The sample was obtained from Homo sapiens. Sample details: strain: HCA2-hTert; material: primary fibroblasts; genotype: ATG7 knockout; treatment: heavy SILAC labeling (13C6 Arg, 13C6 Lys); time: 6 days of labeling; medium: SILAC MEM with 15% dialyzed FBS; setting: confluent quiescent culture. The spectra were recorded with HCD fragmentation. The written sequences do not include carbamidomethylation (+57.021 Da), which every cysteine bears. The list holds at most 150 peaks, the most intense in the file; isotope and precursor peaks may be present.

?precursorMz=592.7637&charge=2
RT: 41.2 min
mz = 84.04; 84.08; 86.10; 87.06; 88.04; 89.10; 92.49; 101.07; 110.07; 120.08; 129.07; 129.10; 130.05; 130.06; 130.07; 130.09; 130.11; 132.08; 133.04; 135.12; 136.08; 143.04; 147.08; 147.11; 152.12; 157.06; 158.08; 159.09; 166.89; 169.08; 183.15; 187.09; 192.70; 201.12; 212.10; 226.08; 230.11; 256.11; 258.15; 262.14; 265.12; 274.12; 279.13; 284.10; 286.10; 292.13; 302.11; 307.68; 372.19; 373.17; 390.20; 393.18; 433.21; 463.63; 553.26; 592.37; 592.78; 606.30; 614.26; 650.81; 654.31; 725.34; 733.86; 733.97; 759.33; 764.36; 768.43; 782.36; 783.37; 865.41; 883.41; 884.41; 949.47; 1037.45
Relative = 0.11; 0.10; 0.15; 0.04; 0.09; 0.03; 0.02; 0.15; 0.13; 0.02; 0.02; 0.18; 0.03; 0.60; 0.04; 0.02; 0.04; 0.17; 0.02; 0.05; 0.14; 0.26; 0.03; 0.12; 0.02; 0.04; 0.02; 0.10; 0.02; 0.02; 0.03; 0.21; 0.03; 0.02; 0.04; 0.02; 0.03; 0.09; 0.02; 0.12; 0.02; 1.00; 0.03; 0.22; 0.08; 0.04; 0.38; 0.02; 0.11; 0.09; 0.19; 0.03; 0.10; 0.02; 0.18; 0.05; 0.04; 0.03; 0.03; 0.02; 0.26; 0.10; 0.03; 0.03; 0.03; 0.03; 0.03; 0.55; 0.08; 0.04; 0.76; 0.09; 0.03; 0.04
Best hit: DWTGATYQDK
Confidence in the match: secure
Competing matches: none found
Modified residues: none
Backbone bonds with an ion: 8 of 9
Protein: Eukaryotic translation initiation factor 3 subunit D (EIF3D, O15371)
Residues: 44-53
Taxon: Homo sapiens
Residues the ladder does not order: D1-W2
Ions assigned: a2 at 274.12, y8 at 883.41, y7 at 782.36, b2 at 302.11, y5 at 654.31, b2-H2O at 284.10, y3 at 390.20, y1-H2O at 129.10, y4 at 553.26, imm. Q at 101.07, imm. Y at 136.08, y2 at 262.14, y1 at 147.11, y3-H2O at 372.19, imm. Q-NH3 at 84.04, y8-H2O^2 at 433.21, imm. W at 159.09, imm. K-NH3 at 84.08, y6 at 725.34, y3-NH3 at 373.17, a1 at 88.04, y8+i at 884.41, y7+i at 783.37, y8-H2O at 865.41, internal YQ at 292.13, internal TGA-H2O at 212.10, y7-H2O at 764.36, internal TYQ at 393.18, internal TGA at 230.11, b6-H2O at 614.26, internal TY at 265.12, y1-NH3 at 130.09, internal GA at 129.07